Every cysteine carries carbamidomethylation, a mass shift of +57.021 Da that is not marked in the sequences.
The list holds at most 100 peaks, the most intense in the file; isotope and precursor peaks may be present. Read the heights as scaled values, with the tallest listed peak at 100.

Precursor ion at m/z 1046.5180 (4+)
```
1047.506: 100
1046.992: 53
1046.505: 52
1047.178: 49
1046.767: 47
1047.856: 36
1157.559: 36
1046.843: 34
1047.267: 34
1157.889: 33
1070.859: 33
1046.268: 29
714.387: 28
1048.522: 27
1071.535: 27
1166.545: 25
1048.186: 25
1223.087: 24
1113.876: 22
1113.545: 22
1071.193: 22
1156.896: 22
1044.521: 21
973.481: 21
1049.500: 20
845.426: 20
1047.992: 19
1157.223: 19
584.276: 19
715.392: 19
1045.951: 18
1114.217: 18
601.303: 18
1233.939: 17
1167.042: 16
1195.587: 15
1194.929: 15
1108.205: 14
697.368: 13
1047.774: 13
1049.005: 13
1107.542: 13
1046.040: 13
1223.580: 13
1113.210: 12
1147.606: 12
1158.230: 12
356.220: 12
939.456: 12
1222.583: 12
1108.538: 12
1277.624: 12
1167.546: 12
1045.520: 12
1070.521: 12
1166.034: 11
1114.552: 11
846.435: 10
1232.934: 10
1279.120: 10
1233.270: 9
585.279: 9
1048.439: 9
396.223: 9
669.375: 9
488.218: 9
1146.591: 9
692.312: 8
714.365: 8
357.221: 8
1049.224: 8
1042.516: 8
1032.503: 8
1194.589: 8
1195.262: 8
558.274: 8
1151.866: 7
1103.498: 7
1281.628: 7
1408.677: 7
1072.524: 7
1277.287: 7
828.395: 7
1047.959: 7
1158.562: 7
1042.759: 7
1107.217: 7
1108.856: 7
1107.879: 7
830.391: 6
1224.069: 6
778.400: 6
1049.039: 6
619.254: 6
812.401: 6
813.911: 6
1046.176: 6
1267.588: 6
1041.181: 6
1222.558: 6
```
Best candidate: LLEMNLMQAPQVADAILGNNMFTHYDRPHIAQLCEK via the M+1 peak
Conf.: favoured, 65%
Could also be: LLEMNLMQAPQVADAILGNNMFTHYDRPHIAQ[Deamidated]LCEK (outside chance, 20%)
A deamidated peptide is hard to tell from a heavier isotope of the unmodified one.
Observed mass: 4182.043 Da (M+1 peak)
Peak labels, assuming the first: 1166.03 y19²⁺; 1222.58 y20²⁺; 1279.12 y21²⁺; 1070.52 y28³⁺; 1113.21 y29³⁺; 1156.90 y30³⁺; 1194.59 y31³⁺; 356.22 b3; 601.30 b5; 714.39 b6; 845.43 b7; 973.48 b8; 1044.52 b9; 1408.68 b25²⁺; 584.28 b5-NH3; 697.37 b6-NH3; 828.40 b7-NH3; 1046.27 p⁴⁺; 396.22 int APQV; 488.22 int LEMN; 585.28 b5-NH3 iso1; 715.39 b6 iso1; 846.44 b7 iso1; 1045.52 b9 iso1; 1070.86 y28³⁺ iso1; 1071.19 y28³⁺ iso2; 1071.54 y28³⁺ iso3; 1113.55 y29³⁺ iso1; 1113.88 y29³⁺ iso2; 1114.22 y29³⁺ iso3; 1157.22 y30³⁺ iso1; 1157.56 y30³⁺ iso2; 1157.89 y30³⁺ iso3; 1166.55 y19²⁺ iso1; 1167.04 y19²⁺ iso2; 1167.55 y19²⁺ iso3; 1194.93 y31³⁺ iso1; 1195.26 y31³⁺ iso2; 1195.59 y31³⁺ iso3; 1223.09 y20²⁺ iso1; 1223.58 y20²⁺ iso2

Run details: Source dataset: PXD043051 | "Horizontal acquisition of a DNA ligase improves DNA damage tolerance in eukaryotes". The biological source of the sample is Adineta vaga. Experimental condition: material: whole animal soluble protein extract. Proteins were cut into peptides with trypsin. These spectra were measured on timsTOF Pro.